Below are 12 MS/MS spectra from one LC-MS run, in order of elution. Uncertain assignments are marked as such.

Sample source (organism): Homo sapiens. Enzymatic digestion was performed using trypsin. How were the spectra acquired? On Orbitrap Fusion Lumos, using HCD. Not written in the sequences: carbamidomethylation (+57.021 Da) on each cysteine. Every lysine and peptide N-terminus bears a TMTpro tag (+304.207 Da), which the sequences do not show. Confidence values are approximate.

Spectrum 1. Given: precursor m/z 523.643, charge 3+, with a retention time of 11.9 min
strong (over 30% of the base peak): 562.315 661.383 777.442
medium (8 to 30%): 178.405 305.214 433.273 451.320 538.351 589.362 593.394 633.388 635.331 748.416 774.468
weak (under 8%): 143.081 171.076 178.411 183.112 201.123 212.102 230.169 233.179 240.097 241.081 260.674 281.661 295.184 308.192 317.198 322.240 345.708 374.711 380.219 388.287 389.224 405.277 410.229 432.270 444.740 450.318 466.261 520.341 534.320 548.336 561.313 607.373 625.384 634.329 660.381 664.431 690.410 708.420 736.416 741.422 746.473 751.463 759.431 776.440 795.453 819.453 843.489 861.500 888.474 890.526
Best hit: no reliable match
Measured neutral mass: 1567.907 Da

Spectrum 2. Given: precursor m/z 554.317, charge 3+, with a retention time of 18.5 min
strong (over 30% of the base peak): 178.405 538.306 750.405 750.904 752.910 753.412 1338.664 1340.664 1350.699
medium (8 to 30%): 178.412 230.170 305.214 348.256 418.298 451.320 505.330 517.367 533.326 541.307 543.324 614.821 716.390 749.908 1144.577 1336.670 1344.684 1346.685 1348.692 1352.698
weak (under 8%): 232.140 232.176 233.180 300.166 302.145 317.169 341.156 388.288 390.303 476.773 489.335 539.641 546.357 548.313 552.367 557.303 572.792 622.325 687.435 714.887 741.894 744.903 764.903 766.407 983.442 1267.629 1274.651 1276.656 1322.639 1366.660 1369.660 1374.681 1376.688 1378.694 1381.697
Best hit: no reliable match
Measured neutral mass: 1659.929 Da

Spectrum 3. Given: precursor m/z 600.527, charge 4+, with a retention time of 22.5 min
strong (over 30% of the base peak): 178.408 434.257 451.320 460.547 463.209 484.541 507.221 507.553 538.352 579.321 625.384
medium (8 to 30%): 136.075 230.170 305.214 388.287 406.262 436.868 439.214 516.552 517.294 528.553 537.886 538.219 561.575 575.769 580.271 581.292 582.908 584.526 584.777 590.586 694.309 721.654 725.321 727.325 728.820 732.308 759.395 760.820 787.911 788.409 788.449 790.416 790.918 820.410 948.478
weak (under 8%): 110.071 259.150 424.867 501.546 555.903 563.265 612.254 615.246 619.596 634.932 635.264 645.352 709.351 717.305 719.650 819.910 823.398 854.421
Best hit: EM[Oxidation]QNLSFQDCYSSK + a calcium ion in place of two protons (+37.947 Da) (site open) (high, 90%)
Measured neutral mass: 2398.079 Da
Explained peaks: {"Imm-Y": 136.075, "tag ion": 305.214, "a1": 406.262, "b1": 434.257, "y1": 451.320, "b2-CH4SO": 517.294, "y2": 538.352, "b2": 581.292, "prec-CH4SO^4": 584.526, "prec-CH4SO^4 13C": 584.777, "y3": 625.384, "b3-CH4SO": 645.352, "b3": 709.351, "y9^2": 732.308, "b4-CH4SO": 759.395, "y4": 788.449, "b4": 823.398, "y5": 948.478}

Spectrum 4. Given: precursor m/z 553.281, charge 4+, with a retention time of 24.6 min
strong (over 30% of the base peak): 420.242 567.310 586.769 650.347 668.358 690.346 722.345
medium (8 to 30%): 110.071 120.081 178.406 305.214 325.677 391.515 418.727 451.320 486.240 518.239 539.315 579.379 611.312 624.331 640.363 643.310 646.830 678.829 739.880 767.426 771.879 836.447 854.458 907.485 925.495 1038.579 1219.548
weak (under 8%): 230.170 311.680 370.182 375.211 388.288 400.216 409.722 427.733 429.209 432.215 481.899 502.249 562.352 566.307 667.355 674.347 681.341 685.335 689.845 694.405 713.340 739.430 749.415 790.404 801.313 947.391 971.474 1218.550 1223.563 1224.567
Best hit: DFTVSALHGDM[Oxidation]DQK + a sodium ion in place of a proton (+21.982 Da) (site open) (high, 90%)
Measured neutral mass: 2209.095 Da
Explained peaks: {"Imm-H": 110.071, "Imm-F": 120.081, "tag ion": 305.214, "y7^3": 391.515, "y4-CH4SO^2": 400.216, "b1": 420.242, "y8^3": 429.209, "y4^2": 432.215, "y1": 451.320, "y10^3": 481.899, "y6-CH4SO^2": 486.240, "y6^2": 518.239, "a2": 539.315, "y2-NH3": 562.352, "b2": 567.310, "y2": 579.379, "y7^2": 586.769, "y8-CH4SO^2": 611.312, "a3": 640.363, "y8^2": 643.310, "y9-CH4SO^2": 646.830, "b3-H2O": 650.347, "b3": 668.358, "b10^2": 674.347, "y9^2": 678.829, "y10-CH4SO^2": 690.346, "y10-H2O^2": 713.340, "y10^2": 722.345, "a4": 739.430, "y11-CH4SO^2": 739.880, "b4-H2O": 749.415, "b4": 767.426, "y11^2": 771.879, "b5-H2O": 836.447, "b5": 854.458, "b6-H2O": 907.485, "b6": 925.495, "y6-CH4SO": 971.474, "b7": 1038.579}

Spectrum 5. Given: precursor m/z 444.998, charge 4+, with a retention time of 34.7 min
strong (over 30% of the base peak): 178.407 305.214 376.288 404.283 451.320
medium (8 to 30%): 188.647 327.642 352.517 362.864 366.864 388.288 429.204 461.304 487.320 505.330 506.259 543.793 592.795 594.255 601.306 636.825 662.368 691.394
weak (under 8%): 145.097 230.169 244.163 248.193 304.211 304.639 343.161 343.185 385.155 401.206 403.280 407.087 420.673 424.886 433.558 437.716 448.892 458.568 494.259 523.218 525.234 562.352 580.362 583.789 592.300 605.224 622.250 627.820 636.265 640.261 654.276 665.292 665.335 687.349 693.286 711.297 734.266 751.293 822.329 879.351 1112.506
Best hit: VTADVINAAEK plus a calcium ion in place of two protons (+37.947 Da), site not determined (high, 90%)
Measured neutral mass: 1775.963 Da
Explained peaks: {"tag ion": 305.214, "a1": 376.288, "b1": 404.283, "y5-NH3^2": 429.204, "y5^2": 437.716, "y1": 451.320, "b2-H2O": 487.320, "y6^2": 494.259, "b2": 505.330, "y7^2": 543.793, "y8-H2O^2": 592.300, "y8-NH3^2": 592.795, "y8^2": 601.306, "y9-H2O^2": 627.820, "y9^2": 636.825, "y10^2": 687.349, "b4": 691.394}

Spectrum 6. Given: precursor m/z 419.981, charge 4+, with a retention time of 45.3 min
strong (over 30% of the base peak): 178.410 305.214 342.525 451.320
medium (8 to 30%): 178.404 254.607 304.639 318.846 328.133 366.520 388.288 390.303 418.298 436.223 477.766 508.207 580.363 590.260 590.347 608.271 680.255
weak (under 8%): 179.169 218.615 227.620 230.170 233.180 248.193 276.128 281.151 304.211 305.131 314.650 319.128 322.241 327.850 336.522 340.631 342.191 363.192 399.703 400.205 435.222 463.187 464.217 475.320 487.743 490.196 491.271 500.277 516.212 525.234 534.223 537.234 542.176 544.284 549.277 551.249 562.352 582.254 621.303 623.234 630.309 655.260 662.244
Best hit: LGDLGAIDEK with a calcium ion in place of two protons (+37.947 Da) (unlocalised) (high, 90%)
Measured neutral mass: 1675.895 Da
Explained peaks: {"tag ion": 305.214, "a1": 390.303, "b1": 418.298, "y1": 451.320, "b2": 475.320, "y6^2": 487.743, "y7^2": 544.284, "a3": 562.352, "y2": 580.363, "b3": 590.347, "y9-H2O^2": 621.303, "y9^2": 630.309}

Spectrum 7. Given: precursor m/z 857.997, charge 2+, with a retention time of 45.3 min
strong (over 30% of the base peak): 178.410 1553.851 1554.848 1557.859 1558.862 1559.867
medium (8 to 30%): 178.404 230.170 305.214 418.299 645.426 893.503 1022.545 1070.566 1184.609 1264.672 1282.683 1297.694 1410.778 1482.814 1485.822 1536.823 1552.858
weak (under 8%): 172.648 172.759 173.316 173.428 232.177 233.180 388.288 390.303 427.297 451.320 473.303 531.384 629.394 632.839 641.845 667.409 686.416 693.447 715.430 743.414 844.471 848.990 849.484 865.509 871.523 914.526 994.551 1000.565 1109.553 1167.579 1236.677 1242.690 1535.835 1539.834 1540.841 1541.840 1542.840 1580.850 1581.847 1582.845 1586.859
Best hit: ILNPEEIEK + a sodium ion in place of a proton (+21.982 Da) (site open) (high, 90%)
Measured neutral mass: 1713.979 Da
Explained peaks: {"tag ion": 305.214, "a1": 390.303, "b1": 418.299, "y1": 451.320, "b2": 531.384, "b3": 645.426, "y3": 693.447, "prec-H2O^2": 848.990, "prec-NH3^2": 849.484, "a5": 865.509, "b5": 893.503, "a6": 994.551, "b6": 1022.545, "y6": 1070.566, "y7-NH3": 1167.579, "y7": 1184.609, "a8": 1236.677, "b8": 1264.672, "y8": 1297.694}

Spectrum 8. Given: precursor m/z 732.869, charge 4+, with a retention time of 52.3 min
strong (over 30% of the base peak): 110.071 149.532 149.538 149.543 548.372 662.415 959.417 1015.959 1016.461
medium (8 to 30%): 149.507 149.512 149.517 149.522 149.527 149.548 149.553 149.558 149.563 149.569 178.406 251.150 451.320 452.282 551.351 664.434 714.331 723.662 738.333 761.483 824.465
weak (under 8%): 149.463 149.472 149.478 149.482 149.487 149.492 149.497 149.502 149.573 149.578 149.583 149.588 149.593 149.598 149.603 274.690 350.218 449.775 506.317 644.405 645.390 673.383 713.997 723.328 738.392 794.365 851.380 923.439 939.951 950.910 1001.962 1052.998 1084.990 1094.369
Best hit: FVLCPECENPETDLHVNPK plus a sodium ion in place of a proton (+21.982 Da), site not determined (high, 90%)
Measured neutral mass: 2927.447 Da
Explained peaks: {"Imm-H": 110.071, "y2^2": 274.690, "internal LHV": 350.218, "y5^2": 449.775, "y1": 451.320, "b1": 452.282, "y6^2": 506.317, "y2": 548.372, "b2": 551.351, "y3-H2O": 644.405, "y3-NH3": 645.390, "y3": 662.415, "b3": 664.434, "y4": 761.483, "b4": 824.465, "y13^2": 939.951, "y15^2": 1052.998}

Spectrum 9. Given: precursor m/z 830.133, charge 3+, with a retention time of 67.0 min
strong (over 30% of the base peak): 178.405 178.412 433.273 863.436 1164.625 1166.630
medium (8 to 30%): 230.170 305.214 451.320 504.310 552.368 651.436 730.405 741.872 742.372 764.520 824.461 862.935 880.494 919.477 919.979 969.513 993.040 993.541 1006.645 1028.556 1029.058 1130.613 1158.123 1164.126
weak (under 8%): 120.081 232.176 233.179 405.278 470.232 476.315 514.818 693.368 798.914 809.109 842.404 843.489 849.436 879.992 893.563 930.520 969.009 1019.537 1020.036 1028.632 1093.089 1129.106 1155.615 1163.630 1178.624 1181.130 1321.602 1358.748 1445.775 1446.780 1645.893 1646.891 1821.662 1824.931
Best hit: QAPELSLSSQDLELVTK plus a sodium ion in place of a proton (+21.982 Da), site not determined (high, 90%)
Measured neutral mass: 2487.377 Da
Explained peaks: {"tag ion": 305.214, "a1": 405.278, "b1": 433.273, "y1": 451.320, "a2": 476.315, "b2": 504.310, "y2": 552.368, "y3": 651.436, "b4": 730.405, "y4": 764.520, "prec-NH3^3": 824.461, "b5": 843.489, "y13^2": 879.992, "y13^2 13C": 880.494, "y5": 893.563, "b6": 930.520, "y15^2": 993.040, "y15^2 13C": 993.541, "y6": 1006.645, "y16-NH3^2": 1020.036, "y16^2": 1028.556, "y16^2 13C": 1029.058, "y9": 1358.748, "y10": 1445.775, "y10 13C": 1446.780, "y12": 1645.893, "y12 13C": 1646.891}

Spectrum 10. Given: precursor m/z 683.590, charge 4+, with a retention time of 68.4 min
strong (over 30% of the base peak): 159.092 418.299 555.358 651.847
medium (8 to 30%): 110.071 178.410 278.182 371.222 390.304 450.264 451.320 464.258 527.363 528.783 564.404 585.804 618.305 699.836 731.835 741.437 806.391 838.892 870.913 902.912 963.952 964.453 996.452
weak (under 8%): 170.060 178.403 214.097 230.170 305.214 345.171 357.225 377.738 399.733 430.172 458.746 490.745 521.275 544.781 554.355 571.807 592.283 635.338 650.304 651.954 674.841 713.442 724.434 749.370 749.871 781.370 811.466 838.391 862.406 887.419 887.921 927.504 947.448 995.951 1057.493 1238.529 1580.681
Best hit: IHWWENVYGFDM[Oxidation]SCIK, carrying a sodium ion in place of a proton (+21.982 Da) at an undetermined site (high, 90%)
Measured neutral mass: 2730.331 Da
Explained peaks: {"Imm-H": 110.071, "Imm-W": 159.092, "b2^2": 278.182, "tag ion": 305.214, "b3^2": 371.222, "a1": 390.304, "b1": 418.299, "internal WEN": 430.172, "y1": 451.320, "b4^2": 464.258, "a2": 527.363, "b5^2": 528.783, "b2": 555.358, "y2": 564.404, "b6^2": 585.804, "y8-CH4SO^2": 618.305, "b7^2": 635.338, "y8^2": 650.304, "y9-CH4SO^2": 699.836, "a3": 713.442, "y3": 724.434, "y9^2": 731.835, "b3": 741.437, "y10-CH4SO^2": 749.370, "y10-CH4SO^2 13C": 749.871, "y10^2": 781.370, "y11-CH4SO^2": 806.391, "y4": 811.466, "y11^2": 838.391, "y11^2 13C": 838.892, "y12-CH4SO^2": 870.913, "b11^2": 887.419, "b11^2 13C": 887.921, "y12^2": 902.912, "y13-CH4SO^2": 963.952, "y13-CH4SO^2 13C": 964.453, "y13^2": 995.951, "y13^2 13C": 996.452}

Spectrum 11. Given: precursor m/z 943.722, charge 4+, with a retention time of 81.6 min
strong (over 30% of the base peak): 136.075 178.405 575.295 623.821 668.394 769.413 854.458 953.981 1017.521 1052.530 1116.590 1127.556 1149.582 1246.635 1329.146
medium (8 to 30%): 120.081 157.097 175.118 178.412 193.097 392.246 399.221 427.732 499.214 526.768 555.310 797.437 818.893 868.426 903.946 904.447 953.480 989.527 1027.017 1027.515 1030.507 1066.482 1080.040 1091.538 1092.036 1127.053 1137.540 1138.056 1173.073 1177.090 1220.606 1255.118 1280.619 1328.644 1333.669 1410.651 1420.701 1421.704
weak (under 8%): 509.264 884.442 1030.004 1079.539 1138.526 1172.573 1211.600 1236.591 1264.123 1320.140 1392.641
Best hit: not identified
Measured neutral mass: 3770.859 Da

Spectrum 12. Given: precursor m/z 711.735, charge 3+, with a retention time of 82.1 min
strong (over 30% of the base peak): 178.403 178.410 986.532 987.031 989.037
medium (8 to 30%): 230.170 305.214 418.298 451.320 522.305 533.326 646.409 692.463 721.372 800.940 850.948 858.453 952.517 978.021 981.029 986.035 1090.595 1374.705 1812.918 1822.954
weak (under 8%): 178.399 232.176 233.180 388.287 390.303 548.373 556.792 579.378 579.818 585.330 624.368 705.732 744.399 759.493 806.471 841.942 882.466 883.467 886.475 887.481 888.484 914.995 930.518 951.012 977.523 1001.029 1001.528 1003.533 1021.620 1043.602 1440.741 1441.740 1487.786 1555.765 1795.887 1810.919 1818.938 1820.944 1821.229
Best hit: LDIISEDISELQK with a sodium ion in place of a proton (+21.982 Da); the site is not settled (high, 90%)
Measured neutral mass: 2132.183 Da
Explained peaks: {"tag ion": 305.214, "a1": 390.303, "b1": 418.298, "y1": 451.320, "y6^2": 522.305, "b2": 533.326, "y2": 579.378, "y7^2": 579.818, "b3": 646.409, "y3": 692.463, "prec-H2O^3": 705.732, "y10^2": 744.399, "b4": 759.493, "y11^2": 800.940, "y12^2": 858.453, "y5": 930.518, "y6": 1043.602, "b7": 1090.595, "y9": 1374.705, "b10": 1441.740, "y10": 1487.786}